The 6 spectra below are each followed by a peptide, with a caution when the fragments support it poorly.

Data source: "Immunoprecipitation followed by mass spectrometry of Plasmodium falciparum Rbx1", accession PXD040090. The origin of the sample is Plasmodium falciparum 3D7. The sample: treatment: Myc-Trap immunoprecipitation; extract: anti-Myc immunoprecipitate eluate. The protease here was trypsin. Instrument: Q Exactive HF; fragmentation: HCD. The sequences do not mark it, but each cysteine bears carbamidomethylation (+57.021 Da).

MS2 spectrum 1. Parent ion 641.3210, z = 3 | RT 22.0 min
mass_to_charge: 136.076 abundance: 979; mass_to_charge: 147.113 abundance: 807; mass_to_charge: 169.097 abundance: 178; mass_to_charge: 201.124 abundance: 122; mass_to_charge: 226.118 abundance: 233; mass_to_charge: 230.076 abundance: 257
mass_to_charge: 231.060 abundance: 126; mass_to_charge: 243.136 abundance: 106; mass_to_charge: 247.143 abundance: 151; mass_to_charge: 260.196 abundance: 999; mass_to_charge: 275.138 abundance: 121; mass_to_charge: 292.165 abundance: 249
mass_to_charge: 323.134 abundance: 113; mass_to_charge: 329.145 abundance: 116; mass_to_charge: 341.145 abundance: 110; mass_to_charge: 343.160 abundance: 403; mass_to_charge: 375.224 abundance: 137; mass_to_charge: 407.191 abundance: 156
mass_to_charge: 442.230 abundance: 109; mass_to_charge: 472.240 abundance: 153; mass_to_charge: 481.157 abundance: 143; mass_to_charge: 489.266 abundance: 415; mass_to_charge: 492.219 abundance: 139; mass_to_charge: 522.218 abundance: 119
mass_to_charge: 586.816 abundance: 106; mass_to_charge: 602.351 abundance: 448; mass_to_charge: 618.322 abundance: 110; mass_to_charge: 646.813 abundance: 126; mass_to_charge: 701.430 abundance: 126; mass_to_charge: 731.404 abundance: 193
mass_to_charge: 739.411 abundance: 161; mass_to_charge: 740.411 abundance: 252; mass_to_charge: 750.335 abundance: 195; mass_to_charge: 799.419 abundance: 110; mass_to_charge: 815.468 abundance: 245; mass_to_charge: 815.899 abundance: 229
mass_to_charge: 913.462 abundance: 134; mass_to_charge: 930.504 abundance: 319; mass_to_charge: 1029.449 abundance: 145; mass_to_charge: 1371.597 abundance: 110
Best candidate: unknown
Neutral mass: 1920.941 Da

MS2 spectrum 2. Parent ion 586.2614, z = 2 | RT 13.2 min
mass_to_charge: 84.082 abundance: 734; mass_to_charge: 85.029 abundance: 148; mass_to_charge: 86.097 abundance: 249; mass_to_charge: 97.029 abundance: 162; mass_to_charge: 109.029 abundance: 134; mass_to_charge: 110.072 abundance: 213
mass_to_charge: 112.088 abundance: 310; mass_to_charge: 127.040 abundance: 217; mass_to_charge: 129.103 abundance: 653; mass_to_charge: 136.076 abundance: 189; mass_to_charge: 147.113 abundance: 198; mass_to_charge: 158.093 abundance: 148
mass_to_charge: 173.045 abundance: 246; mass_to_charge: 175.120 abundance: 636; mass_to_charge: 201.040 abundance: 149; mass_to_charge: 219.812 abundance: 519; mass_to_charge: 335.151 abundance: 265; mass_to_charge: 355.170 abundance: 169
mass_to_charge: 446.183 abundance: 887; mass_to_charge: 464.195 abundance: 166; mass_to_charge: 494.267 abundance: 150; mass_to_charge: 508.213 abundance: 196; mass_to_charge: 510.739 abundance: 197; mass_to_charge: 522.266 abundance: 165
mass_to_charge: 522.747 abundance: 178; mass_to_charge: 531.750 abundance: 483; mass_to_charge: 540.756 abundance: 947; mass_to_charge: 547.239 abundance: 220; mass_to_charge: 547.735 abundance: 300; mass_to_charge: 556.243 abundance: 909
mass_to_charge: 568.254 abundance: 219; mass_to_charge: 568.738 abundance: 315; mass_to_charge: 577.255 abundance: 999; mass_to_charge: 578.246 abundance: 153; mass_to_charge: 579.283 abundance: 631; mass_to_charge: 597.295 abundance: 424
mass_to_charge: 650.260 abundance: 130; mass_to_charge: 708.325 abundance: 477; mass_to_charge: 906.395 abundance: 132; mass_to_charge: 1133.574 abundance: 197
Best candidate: KLLEGEECR plus a potassium ion in place of a proton (+37.956 Da), site not determined (prob. 0.90)
Neutral mass: 1170.508 Da
Interpreted peaks:
mz,ion
84.08,K-NH3 immonium
86.10,L/I immonium
112.09,R-NH3 immonium
158.09,y1-NH3
175.12,y1
335.15,y2
446.18,y3-H2O
464.20,y3
522.27,b4
577.26,parent-H2O++
579.28,b5
650.26,y5
708.33,b6

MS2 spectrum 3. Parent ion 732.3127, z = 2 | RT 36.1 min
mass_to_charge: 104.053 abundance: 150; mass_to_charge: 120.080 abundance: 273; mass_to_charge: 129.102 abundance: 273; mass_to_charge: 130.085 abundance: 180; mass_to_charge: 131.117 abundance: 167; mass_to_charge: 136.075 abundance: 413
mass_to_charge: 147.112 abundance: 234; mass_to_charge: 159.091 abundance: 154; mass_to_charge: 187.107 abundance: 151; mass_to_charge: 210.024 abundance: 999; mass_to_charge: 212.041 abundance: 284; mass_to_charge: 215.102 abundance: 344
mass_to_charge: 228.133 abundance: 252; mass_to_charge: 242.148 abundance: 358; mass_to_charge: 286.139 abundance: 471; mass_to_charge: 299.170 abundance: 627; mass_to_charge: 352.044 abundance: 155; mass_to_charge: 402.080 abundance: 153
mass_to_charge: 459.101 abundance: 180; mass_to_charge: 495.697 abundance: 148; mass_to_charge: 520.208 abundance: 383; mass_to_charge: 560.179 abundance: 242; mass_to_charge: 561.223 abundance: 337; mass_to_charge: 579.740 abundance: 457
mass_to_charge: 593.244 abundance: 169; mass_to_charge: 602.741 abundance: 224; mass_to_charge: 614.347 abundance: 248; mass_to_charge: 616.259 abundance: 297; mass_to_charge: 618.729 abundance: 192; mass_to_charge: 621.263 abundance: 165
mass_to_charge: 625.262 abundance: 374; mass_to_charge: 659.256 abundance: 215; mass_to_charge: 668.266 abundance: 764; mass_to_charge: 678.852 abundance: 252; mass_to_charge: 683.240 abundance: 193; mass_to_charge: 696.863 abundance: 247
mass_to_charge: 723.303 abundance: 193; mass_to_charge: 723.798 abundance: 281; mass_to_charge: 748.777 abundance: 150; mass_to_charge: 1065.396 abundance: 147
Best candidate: VDALMDEINFMK, carrying a calcium ion in place of two protons (+37.947 Da) at an undetermined site (prob. 0.40) / other (prob. 0.60)
Neutral mass: 1462.611 Da
Interpreted peaks:
mz,ion
104.05,M immonium
120.08,F immonium
129.10,y1-H2O
130.09,y1-NH3
147.11,y1
187.11,a2
215.10,b2
286.14,b3
616.26,y10-H2O++
625.26,y10++
723.30,parent-H2O++
723.80,parent-NH3++
1065.40,y8

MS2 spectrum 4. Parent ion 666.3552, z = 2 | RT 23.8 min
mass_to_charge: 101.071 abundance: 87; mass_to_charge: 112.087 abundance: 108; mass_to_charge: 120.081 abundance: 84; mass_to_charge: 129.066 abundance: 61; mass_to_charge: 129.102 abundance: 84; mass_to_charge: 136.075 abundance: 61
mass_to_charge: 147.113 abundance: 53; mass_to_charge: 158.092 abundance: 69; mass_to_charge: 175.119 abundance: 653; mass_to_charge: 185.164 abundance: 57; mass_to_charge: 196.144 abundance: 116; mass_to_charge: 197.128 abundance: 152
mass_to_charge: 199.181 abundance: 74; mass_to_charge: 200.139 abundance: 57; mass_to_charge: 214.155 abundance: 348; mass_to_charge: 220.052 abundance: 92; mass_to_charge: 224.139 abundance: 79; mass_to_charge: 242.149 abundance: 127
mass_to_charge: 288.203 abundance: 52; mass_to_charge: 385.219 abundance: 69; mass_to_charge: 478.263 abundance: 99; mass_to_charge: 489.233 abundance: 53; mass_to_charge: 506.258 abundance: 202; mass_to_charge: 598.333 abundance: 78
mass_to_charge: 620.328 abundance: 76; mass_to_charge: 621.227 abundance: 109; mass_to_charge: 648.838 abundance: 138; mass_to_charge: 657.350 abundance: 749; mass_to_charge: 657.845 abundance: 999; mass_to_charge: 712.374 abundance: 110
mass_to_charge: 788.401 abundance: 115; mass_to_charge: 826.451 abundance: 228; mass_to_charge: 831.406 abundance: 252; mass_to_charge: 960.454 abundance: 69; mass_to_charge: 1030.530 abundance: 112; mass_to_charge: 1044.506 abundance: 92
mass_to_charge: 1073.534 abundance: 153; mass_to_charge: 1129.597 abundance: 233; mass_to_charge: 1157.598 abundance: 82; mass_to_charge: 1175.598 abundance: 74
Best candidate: QILEPNNVNLR with a sodium ion in place of a proton (+21.982 Da) (unlocalised) (prob. 0.90)
Taxon: Plasmodium falciparum
Neutral mass: 1330.696 Da
Interpreted peaks:
mz,ion
101.07,a1
112.09,R-NH3 immonium
158.09,y1-NH3
175.12,y1
214.16,a2
224.14,b2-H2O
242.15,b2
288.20,y2
385.22,y3-NH3
478.26,a4
506.26,b4
598.33,y5-NH3
657.35,parent-H2O++
657.85,parent-NH3++
712.37,y6-NH3
826.45,y7
960.45,y8-NH3
1044.51,b9
1073.53,y9-NH3
1129.60,a10
1157.60,b10

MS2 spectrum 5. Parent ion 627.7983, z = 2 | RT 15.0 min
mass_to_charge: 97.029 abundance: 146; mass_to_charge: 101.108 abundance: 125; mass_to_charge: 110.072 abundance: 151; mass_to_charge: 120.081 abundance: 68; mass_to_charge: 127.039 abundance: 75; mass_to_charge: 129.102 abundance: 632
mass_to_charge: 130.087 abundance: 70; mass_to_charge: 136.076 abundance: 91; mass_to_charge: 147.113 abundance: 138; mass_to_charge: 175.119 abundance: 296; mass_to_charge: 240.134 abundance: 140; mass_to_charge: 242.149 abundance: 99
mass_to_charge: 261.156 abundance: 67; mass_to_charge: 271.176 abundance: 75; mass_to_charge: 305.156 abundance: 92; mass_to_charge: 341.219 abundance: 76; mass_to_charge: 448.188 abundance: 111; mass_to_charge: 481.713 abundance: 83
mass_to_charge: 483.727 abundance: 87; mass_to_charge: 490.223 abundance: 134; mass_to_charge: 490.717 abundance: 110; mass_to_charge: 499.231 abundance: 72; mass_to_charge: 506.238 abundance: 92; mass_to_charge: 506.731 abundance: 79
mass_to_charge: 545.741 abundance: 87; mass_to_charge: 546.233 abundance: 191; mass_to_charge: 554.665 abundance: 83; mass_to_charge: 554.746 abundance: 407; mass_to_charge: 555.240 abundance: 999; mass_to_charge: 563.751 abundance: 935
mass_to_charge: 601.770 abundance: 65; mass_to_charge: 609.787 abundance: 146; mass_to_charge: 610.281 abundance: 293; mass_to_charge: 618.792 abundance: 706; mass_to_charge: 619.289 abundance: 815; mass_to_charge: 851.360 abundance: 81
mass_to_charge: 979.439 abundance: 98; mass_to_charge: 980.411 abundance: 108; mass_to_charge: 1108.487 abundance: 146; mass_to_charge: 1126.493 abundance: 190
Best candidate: KEEELVEVNK + a calcium ion in place of two protons (+37.947 Da) (site open) (prob. 0.90)
Neutral mass: 1253.582 Da
Interpreted peaks:
mz,ion
101.11,a1
129.10,y1-H2O
130.09,y1-NH3
147.11,y1
240.13,b2-H2O
261.16,y2
448.19,b7++
490.22,y8-H2O++
490.72,y8-NH3++
499.23,y8++
545.74,b9-H2O++
546.23,b9-NH3++
554.75,b9++
555.24,y9-NH3++
563.75,y9++
618.79,parent-H2O++
619.29,parent-NH3++
979.44,y8-H2O
1108.49,b9
1126.49,y9

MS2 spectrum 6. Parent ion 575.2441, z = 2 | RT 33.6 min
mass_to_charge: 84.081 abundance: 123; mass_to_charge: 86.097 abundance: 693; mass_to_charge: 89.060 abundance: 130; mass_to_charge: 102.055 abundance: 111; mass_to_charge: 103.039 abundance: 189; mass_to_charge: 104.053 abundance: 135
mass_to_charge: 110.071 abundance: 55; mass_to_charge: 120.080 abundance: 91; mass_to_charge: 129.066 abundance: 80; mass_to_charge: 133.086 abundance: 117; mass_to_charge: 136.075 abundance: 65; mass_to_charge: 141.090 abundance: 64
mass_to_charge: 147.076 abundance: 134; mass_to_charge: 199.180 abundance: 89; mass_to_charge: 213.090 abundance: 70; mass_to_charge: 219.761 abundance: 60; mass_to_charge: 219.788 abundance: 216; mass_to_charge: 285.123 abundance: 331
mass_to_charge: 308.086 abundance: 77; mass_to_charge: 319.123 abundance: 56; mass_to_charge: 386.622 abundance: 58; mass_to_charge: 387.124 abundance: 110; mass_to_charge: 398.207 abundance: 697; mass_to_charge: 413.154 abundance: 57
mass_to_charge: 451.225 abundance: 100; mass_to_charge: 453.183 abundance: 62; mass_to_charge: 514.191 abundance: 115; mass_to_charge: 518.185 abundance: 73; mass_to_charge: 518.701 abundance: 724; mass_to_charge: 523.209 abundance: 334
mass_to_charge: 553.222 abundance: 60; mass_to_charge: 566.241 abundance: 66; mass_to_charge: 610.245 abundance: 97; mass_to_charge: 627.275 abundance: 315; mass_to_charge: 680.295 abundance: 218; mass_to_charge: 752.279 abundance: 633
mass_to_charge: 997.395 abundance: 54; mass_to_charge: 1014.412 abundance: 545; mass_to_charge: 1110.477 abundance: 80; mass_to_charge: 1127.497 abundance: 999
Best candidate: unidentified
Neutral mass: 1148.474 Da